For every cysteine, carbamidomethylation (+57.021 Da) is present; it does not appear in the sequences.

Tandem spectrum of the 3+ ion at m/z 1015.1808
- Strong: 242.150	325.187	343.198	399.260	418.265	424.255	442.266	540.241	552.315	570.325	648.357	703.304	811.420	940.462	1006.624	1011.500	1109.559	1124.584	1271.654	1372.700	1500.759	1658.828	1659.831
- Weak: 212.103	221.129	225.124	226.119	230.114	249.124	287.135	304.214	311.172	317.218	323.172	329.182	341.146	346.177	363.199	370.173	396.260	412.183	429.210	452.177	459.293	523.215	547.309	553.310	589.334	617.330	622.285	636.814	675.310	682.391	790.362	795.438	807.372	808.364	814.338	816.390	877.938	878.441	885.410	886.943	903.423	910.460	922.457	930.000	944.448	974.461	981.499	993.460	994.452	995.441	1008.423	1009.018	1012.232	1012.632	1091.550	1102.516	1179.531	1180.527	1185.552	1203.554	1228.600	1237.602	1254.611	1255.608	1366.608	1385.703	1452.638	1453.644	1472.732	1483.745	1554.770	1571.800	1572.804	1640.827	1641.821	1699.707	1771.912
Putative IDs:
1. LQTVQPQDAQYLSAQTFLAEYTETLGK: very high
Modified residues: none
Chemical formula: C136H211N33O46
Calculated monoisotopic mass: 3042.5186 Da
Explained intensity: 69%
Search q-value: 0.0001
Protein match: Slr0818 protein (slr0818, P74054)
Position in protein: 346-372
Observed mass: 3042.521 Da
Stretches of unproven order: L1-Q2, P6-Q7, L25-K27
Explained peaks: 1011.50 = y9; 1124.58 = y10; 570.33 = b5; 940.46 = y8; 1271.65 = y11; 242.15 = b2; 424.26 = b4-H2O; 1372.70 = y12; 811.42 = y7; 343.20 = b3; 540.24 = int(PQDAQ); 1109.56 = b10; 648.36 = y6; 552.32 = b5-H2O; 325.19 = b3-H2O; 1659.83 = y15 iso1; 418.27 = y4; 442.27 = b4; 1658.83 = y15; 1500.76 = y13; 703.30 = int(PQDAQY); 329.18 = int(QTV); 317.22 = y3; 547.31 = y5; 341.15 = int(PQD); 1572.80 = y14 iso1; 1483.75 = y13-NH3; 1571.80 = y14; 412.18 = int(PQDA); 225.12 = b2-NH3; 1385.70 = b12; 212.10 = int(QT-H2O); 1641.82 = y15-H2O iso1; 1091.55 = b10-H2O; 1640.83 = y15-H2O; 922.46 = y8-H2O; 230.11 = int(QT); 226.12 = int(QP); 981.50 = b9; 1255.61 = b11-H2O iso1; 249.12 = int(TF); 1237.60 = y22++; 1228.60 = y22-H2O++; 910.46 = b8; 311.17 = int(QTV-H2O); 287.14 = int(SAQ); 1254.61 = b11-H2O; 1472.73 = b13; 221.13 = int(TF-CO); 1554.77 = y14-NH3; 795.44 = b7; 1771.91 = y16

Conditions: The analysed material came from Synechocystis sp. PCC 6803 substr. GT-I. Sample details: strain: PCC 6803 substrain GT-I; material: cells; medium: BG-11; setting: turbidostat photobioreactor, artificial day-night light regime, 7% CO2. Protease for the digest: trypsin. The fragmentation method was HCD, and the measurements were made on Q Exactive HF.